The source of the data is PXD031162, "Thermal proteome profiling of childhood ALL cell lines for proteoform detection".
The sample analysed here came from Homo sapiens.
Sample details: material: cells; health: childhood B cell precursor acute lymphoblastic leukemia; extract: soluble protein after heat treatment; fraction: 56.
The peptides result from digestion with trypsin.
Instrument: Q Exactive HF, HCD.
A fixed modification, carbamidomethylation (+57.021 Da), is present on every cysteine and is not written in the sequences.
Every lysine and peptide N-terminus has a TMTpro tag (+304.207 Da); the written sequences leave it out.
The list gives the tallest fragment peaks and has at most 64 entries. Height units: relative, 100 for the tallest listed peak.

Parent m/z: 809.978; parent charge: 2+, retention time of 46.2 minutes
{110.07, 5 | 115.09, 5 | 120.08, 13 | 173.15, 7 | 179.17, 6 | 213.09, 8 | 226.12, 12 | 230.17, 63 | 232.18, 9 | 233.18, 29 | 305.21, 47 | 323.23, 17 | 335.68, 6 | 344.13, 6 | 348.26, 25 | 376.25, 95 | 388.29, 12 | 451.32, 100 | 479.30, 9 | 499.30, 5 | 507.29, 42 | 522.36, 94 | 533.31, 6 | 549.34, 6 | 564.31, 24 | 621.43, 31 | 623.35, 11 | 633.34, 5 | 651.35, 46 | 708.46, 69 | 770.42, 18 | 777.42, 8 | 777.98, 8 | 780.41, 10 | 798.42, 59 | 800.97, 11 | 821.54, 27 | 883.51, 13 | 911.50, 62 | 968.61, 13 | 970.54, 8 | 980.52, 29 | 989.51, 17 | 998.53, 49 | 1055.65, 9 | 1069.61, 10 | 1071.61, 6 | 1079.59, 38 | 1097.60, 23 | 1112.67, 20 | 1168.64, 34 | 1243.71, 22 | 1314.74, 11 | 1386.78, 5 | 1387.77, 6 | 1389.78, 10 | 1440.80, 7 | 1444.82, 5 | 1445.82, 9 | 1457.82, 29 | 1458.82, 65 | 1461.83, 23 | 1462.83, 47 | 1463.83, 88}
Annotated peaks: 120.08 -> imm(F); 305.21 -> tag ion; 348.26 -> a1; 376.25 -> b1; 451.32 -> y1; 479.30 -> a2; 507.29 -> b2; 522.36 -> y2; 564.31 -> b3; 621.43 -> y3; 623.35 -> a4; 633.34 -> b4-H2O; 651.35 -> b4; 708.46 -> y4; 770.42 -> a5; 780.41 -> b5-H2O; 798.42 -> b5; 800.97 -> p-H2O++; 821.54 -> y5; 883.51 -> a6; 911.50 -> b6; 968.61 -> y6; 970.54 -> a7; 980.52 -> b7-H2O; 998.53 -> b7; 1055.65 -> y7; 1069.61 -> a8; 1079.59 -> b8-H2O; 1097.60 -> b8; 1112.67 -> y8; 1168.64 -> b9; 1243.71 -> y9
What it could be:
1. AMGSFLSVAK: almost certain, 99%
Share of listed intensity explained: 66%; Bonds covered: 9 of 9; Protein: Cytosol aminopeptidase (LAP3, P28838); Measured neutral mass: 1617.941 Da; Order not fixed by the main ion series: none